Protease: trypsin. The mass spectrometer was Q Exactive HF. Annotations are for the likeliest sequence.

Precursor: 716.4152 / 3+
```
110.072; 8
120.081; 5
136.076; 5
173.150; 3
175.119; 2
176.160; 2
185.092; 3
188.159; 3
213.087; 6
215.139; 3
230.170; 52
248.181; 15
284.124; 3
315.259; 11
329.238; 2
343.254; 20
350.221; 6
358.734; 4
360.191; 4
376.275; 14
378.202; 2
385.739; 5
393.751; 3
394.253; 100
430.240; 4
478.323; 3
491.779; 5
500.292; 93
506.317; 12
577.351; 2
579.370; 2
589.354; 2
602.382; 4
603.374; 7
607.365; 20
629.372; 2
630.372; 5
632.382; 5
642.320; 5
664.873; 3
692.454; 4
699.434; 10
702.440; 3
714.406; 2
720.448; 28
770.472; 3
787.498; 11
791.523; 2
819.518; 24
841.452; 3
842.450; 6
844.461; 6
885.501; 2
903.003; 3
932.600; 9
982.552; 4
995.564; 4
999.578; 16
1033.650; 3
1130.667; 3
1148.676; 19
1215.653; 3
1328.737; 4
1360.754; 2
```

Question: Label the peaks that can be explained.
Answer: y1 +K[TMT6plex] at 376.275 | y4(2+) +PSR at 358.734 | y5 +A at 787.498 | y5(2+) at 394.253 | y7 +PD at 999.578 | y7(2+) at 500.292 | y9 +TD at 1215.653 | y10 +L at 1328.737 | y10(2+) at 664.873 | y11(2+) +V at 714.406 | y14(2+) +YTL at 903.003 | b1 +[TMT6plex]-L at 343.254 | b2 +Y at 506.317 | b3 +T at 607.365 | b4 +L at 720.448 | b5 +V at 819.518 | b6 +L at 932.600 | b7 +T at 1033.650 | b8 +D at 1148.676 | b10 +PD at 1360.754 | y3-NH3 at 602.382 | y4-NH3 at 699.434 | y4-NH3(2+) at 350.221 | y5-NH3 at 770.472 | y5-NH3(2+) at 385.739 | y6-NH3 at 885.501 | y7-NH3 at 982.552 | y7-NH3(2+) at 491.779 | b3-H2O at 589.354 | b4-H2O at 702.440 | b8-H2O at 1130.667 | a1 at 315.259 | a2 at 478.323 | a3 at 579.370 | a4 at 692.454 | a5 at 791.523 | PS internal at 185.092 | DP internal at 213.087 | TL internal at 215.139 | PDA internal at 284.124 | YTL-H2O internal at 360.191 | YTL internal at 378.202 | imm Y at 136.076 | intact tag at 230.170

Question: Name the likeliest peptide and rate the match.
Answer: [TMT6plex]-LYTLVLTDPDAPSRK[TMT6plex] (99%)

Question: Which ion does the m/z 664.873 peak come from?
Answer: m/z 664.873 represents y10(2+), namely the last 10 residues (LTDPDAPSRK), charge 2+.

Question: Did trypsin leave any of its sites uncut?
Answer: The chain stayed uncut after R14, which makes 1.

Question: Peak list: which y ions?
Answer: y1, y4, y5, y7, y9, y10, y11 and y14.

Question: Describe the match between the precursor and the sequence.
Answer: The theoretical value, m/z 716.4207, yields a relative error of -7.7 ppm.